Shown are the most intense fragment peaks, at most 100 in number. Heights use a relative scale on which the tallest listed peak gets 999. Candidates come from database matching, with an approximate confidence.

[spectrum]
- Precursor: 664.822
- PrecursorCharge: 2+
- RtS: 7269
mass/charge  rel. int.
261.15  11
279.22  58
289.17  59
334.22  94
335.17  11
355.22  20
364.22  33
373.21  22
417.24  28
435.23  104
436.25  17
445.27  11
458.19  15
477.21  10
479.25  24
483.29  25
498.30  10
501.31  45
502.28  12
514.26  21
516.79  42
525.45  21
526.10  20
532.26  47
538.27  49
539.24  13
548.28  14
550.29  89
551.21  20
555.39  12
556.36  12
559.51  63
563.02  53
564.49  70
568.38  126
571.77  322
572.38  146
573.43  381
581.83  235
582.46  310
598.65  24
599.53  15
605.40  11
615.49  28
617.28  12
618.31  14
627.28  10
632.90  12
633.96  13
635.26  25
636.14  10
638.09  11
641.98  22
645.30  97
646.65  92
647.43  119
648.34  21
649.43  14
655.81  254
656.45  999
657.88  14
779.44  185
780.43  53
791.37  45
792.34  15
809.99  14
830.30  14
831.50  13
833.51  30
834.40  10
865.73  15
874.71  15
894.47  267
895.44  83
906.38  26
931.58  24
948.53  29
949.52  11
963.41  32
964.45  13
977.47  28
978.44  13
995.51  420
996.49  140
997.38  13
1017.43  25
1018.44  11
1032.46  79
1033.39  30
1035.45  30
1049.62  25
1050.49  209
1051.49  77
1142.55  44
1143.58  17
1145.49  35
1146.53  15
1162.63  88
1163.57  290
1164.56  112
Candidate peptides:
1) DAFTDLKN[Deamidated]GSLF: very high
PTMs: deamidation on N8 | Formula: C60H89N13O21 | Backbone bonds with an ion: 9 of 11 | Source protein: Vitronectin (VTN, P04004) | Neutral mass: 1327.629 Da
Fragment matches:
m/z 995.51: y9
m/z 573.43: b11-18^2
m/z 571.77: y10^2
m/z 582.46: b11^2
m/z 1163.57: b11
m/z 894.47: y8
m/z 655.81: parent-18^2
m/z 1050.49: b10
m/z 779.44: y7
m/z 996.49: y9 13C
m/z 1164.56: b11 13C
m/z 435.23: b4
m/z 645.30: b6-18
m/z 334.22: b3
m/z 550.29: b5
m/z 895.44: y8 13C
m/z 1032.46: b10-18
m/z 1051.49: b10 13C
m/z 279.22: y2
m/z 780.43: y7 13C
m/z 538.27: y5
m/z 532.26: b5-18
m/z 791.37: b7
m/z 1142.55: y10
m/z 1145.49: b11-18
m/z 963.41: b9
m/z 977.47: y9-18
m/z 417.24: b4-18
m/z 906.38: b8
m/z 551.21: b5 13C
m/z 1143.58: y10 13C
m/z 436.25: b4 13C
m/z 792.34: b7 13C
m/z 964.45: b9 13C
m/z 539.24: y5 13C
m/z 978.44: y9-18 13C

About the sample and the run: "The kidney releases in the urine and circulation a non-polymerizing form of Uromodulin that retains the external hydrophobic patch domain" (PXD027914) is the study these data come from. Taxon: Homo sapiens. Recorded for this sample: method: Orbitrap Fusion Lumos, chymotrypsin digest, CID. Proteins were cut into peptides with chymotrypsin. Precursors were fragmented using CID. Expect fragment mass errors of up to 0.5 m/z.